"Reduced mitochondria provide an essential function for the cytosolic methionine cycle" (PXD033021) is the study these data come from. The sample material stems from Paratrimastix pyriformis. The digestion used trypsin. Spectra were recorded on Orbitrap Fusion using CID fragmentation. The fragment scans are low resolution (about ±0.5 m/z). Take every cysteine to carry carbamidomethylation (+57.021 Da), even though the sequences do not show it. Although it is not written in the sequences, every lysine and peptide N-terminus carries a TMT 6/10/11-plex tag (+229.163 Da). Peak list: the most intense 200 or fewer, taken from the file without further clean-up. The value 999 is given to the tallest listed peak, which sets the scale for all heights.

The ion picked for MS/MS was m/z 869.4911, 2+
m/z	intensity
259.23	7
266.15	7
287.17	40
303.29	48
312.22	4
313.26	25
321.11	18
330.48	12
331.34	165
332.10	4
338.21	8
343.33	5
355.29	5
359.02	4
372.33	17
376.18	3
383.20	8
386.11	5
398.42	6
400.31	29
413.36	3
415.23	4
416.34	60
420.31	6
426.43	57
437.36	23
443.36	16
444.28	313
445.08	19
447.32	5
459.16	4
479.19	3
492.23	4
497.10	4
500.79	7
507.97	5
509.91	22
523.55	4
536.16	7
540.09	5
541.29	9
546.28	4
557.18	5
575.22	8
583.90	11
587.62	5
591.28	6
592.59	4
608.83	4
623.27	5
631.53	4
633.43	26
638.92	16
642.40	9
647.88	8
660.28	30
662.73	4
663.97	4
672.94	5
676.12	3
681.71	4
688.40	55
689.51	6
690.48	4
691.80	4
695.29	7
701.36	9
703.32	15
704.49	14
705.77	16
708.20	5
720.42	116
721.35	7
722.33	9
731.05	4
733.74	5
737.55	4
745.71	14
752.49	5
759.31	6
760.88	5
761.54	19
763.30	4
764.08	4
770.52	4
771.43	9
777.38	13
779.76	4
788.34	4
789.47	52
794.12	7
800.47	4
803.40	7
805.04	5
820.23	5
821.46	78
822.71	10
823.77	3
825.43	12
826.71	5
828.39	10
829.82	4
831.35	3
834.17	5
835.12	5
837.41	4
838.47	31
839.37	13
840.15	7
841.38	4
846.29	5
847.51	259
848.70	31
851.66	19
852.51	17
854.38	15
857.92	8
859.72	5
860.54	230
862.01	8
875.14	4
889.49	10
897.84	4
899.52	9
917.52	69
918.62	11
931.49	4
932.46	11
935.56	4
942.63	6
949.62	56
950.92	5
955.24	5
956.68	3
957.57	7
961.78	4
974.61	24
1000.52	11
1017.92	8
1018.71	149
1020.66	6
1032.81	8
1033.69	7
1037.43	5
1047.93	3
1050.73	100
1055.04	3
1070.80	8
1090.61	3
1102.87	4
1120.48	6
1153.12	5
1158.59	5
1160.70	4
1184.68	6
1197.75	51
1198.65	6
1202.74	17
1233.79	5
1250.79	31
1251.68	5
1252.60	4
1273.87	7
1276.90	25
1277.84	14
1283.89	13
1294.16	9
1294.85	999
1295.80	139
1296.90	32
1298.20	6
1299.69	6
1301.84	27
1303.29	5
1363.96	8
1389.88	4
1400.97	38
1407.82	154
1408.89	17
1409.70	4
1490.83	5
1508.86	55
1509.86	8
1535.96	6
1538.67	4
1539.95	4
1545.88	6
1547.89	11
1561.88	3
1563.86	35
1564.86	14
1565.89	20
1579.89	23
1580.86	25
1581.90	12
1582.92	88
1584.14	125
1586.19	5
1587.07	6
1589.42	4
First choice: TLPFTQTPSVVYR - 99%
Chemical formula: C78[13C]4H129N18[15N]O22
Precursor error: +0.7 ppm
Observed mass: 1736.968 Da
Residues the ladder does not order: P8-V10
Fragment assignments:
ion	m/z
a(1)	303.29
b(1)	331.34
a(2)	416.34
b(2)-H2O	426.43
y(3)	437.36
b(2)	444.28
a(4)	660.28
b(4)	688.40
b(4) isotope	689.51
y(6)	720.42
y(6) isotope	721.35
b(5)	789.47
y(7)	821.46
p-H2O++	860.54
b(6)	917.52
b(6) isotope	918.62
y(8)	949.62
b(7)	1018.71
y(9)	1050.73
y(10)	1197.75
y(10) isotope	1198.65
y(11)-H2O	1276.90
y(11)-H2O isotope	1277.84
y(11)	1294.85
y(11) isotope	1295.80
b(10)	1301.84
b(11)	1400.97
y(12)	1407.82
y(12) isotope	1408.89
b(12)	1563.86
b(12) isotope	1564.86